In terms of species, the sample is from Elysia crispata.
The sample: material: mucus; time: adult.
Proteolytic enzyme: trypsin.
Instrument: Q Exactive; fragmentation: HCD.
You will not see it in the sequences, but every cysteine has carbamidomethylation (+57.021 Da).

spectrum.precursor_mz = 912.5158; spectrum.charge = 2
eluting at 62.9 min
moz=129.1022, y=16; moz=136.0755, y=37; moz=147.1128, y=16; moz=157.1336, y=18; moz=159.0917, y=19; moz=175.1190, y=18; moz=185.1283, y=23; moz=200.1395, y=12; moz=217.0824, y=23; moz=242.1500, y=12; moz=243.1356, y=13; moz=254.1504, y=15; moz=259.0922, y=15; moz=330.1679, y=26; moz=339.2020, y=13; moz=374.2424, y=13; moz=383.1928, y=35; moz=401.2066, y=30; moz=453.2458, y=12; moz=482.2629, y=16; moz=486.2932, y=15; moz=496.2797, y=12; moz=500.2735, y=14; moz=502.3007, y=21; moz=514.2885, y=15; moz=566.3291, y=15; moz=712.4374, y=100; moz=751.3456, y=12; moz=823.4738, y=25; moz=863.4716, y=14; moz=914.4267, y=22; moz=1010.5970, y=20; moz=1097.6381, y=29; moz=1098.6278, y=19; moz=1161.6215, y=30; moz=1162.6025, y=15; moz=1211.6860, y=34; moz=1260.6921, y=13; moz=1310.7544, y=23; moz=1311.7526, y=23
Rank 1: ALSEIVNSGIQPLQNLK (confidence 99%)
Mods: none
Formula: C80H138N22O26
Calculated mass: 1823.0153 Da
Mass error: +1.0 ppm
Intensity explained: 70%
Bonds covered: 10 of 16
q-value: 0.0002
Source protein: Maleylacetoacetate isomerase (RRG08_001518, A0AAE1AB09)
Protein's organism: Elysia crispata
Identified fragments:
129.1022 → y1-H2O+
147.1128 → y1+
157.1336 → a2+
185.1283 → b2+
217.0824 → int SE
242.1500 → int IQ
243.1356 → int EI
254.1504 → b3-H2O+
330.1679 → int LSE
339.2020 → int IQP
374.2424 → y3+
383.1928 → b4-H2O+
401.2066 → b4+
453.2458 → int PLQN
486.2932 → a5+
496.2797 → b5-H2O+
502.3007 → y4+
514.2885 → b5+
566.3291 → int PLQNL
712.4374 → y6+
823.4738 → y7-NH3+
1010.5970 → y9+
1097.6381 → y10+
1211.6860 → y11+
1310.7544 → y12+
1311.7526 → y12+ isotope